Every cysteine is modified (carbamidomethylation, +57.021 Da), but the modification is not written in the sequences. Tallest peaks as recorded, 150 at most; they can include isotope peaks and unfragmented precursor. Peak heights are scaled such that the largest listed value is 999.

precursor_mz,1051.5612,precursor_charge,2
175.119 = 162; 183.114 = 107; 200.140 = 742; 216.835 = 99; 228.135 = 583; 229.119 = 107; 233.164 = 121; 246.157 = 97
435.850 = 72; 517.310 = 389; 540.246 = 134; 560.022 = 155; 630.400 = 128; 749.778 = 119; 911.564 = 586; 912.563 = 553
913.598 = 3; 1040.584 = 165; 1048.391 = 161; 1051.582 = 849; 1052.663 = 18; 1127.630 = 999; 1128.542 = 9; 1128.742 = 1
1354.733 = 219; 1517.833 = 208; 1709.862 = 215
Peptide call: NILDEYNISEPIAIGITAR, 90%
Modified residues: none; Theoretical neutral mass: 2101.1055 Da; Error: +1.1 ppm; Observed mass: 2101.108 Da; Residues whose order the peaks leave open: N1-I2, L3-E5, Y6-E10, P11-A13, G15-T17
Assigned peaks: y1 175.12, a2 200.14, b2 228.14, internal LD 229.12, y2 246.16, y5 517.31, y6 630.40, y9 911.56, y9+i 912.56, y14 1517.83

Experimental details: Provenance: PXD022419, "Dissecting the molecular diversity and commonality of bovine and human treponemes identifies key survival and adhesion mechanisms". Experimental condition: organism: Treponema pedis; material: cell pellet. Cleavage enzyme: trypsin. Instrument = Q Exactive.